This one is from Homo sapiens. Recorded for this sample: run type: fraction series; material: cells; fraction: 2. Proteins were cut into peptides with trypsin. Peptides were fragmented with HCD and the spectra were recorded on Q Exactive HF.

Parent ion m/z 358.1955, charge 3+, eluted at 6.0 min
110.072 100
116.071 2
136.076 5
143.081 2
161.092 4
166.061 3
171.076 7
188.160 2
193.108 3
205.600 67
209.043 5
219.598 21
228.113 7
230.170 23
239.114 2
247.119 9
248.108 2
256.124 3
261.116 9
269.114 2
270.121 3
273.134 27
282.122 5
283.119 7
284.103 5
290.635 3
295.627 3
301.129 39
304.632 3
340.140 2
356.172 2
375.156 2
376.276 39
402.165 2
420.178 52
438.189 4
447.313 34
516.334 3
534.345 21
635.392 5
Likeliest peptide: HYHTSAK(+229.16) [98%]
Formula: C45[13C]4H74N13[15N]O13
Intensity explained: 73%
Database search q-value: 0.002
Taxon: Homo sapiens
Order not fixed by the main ion series: H1-Y2
Peak labels:
376.276 → y(1)
447.313 → y(2)
534.345 → y(3)
635.392 → y(4)
301.129 → b(2)
438.189 → b(3)
219.598 → b(3) 2+
270.121 → b(4) 2+
516.334 → y(3)-H2O
283.119 → b(2)-H2O
420.178 → b(3)-H2O
261.116 → b(4)-H2O 2+
304.632 → b(5)-H2O 2+
273.134 → a(2)
239.114 → internal HT
110.072 → imm(H)
136.076 → imm(Y)
230.170 → intact tag